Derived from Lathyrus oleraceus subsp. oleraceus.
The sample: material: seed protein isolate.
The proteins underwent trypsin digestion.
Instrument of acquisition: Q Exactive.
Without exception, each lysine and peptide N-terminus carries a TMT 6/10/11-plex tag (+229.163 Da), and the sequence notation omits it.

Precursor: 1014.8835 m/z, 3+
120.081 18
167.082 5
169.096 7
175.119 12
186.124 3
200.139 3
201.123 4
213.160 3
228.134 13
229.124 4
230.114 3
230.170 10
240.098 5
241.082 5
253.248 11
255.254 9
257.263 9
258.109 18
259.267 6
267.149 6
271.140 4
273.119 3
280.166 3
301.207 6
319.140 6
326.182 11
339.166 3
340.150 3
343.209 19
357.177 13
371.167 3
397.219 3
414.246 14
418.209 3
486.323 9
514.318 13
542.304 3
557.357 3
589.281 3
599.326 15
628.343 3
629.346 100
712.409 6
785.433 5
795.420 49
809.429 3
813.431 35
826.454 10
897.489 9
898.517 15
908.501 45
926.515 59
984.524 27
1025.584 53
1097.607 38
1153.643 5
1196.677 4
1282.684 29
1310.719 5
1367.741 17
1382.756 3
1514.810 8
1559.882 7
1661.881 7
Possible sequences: {"ANVDPSLVQEVFFGNVLSANLGQAPAR": "confident, 99%"}
PTMs: only the fixed ones; Share of listed intensity explained: 90%; Cleavages seen: 23 of 26; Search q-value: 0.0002; Observed mass: 3041.629 Da
Peak labels: 120.081 -> F immonium, 169.096 -> internal AP, 175.119 -> y1, 200.139 -> internal VQ-CO, 201.123 -> internal SL, 213.160 -> internal LV, 228.134 -> internal VQ, 230.114 -> internal QE-CO, 230.170 -> intact tag, 240.098 -> internal QE-H2O, 258.109 -> internal QE, 271.140 -> internal GNV, 273.119 -> internal SAN, 301.207 -> b1, 319.140 -> internal FGN, 326.182 -> y3-NH3, 339.166 -> internal VQE-H2O, 343.209 -> y3, 357.177 -> internal VQE, 397.219 -> y4-NH3, 414.246 -> y4, 418.209 -> internal FGNV, 486.323 -> a3, 514.318 -> b3, 542.304 -> y5, 599.326 -> y6, 629.346 -> b4, 712.409 -> y7, 785.433 -> a6, 795.420 -> b6-H2O, 809.429 -> y8-NH3, 813.431 -> b6, 826.454 -> y8, 897.489 -> y9, 898.517 -> a7, 908.501 -> b7-H2O, 926.515 -> b7, 984.524 -> y10, 1025.584 -> b8, 1097.607 -> y11, 1153.643 -> b9, 1196.677 -> y12, 1282.684 -> b10, 1310.719 -> y13, 1367.741 -> y14, 1514.810 -> y15, 1661.881 -> y16